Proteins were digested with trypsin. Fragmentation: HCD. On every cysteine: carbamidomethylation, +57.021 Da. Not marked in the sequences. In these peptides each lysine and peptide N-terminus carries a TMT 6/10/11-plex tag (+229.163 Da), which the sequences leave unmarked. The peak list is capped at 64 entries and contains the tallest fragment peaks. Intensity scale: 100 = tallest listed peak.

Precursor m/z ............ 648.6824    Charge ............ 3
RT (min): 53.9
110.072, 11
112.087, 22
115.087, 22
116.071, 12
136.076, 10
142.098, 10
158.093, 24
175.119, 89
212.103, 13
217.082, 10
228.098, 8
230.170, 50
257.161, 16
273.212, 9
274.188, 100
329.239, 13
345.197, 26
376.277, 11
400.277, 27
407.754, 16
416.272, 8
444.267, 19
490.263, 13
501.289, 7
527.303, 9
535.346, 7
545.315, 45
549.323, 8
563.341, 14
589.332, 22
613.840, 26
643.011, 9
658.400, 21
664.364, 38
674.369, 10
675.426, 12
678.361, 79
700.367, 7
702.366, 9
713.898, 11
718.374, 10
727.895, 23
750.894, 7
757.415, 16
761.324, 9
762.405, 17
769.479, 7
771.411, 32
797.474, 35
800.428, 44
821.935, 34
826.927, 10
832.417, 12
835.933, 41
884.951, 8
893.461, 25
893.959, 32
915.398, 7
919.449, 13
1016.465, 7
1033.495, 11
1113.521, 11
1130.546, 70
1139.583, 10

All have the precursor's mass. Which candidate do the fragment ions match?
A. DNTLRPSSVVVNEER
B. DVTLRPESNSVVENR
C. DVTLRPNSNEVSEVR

Choice C, DVTLRPNSNEVSEVR.

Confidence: 99%
Peak labels:
112.087: immonium R-NH3
158.093: y1-NH3
175.119: y1
212.103: internal PN
217.082: internal SE
230.170: tag ion
257.161: y2-NH3
274.188: y2
345.197: b1
407.754: b5^2
416.272: a2
444.267: b2
490.263: y4
527.303: b3-H2O
545.315: b3
589.332: y5
613.840: b9^2
643.011: precursor-NH3^3
658.400: b4
678.361: b10^2
700.367: y12^2
718.374: y6
727.895: b11^2
750.894: y13^2
762.405: b12-H2O^2
771.411: b12^2
797.474: b5-NH3
800.428: y14^2
826.927: b13-H2O^2
832.417: y7
835.933: b13^2
919.449: y8
1016.465: y9-NH3
1033.495: y9
1113.521: y10-NH3
1130.546: y10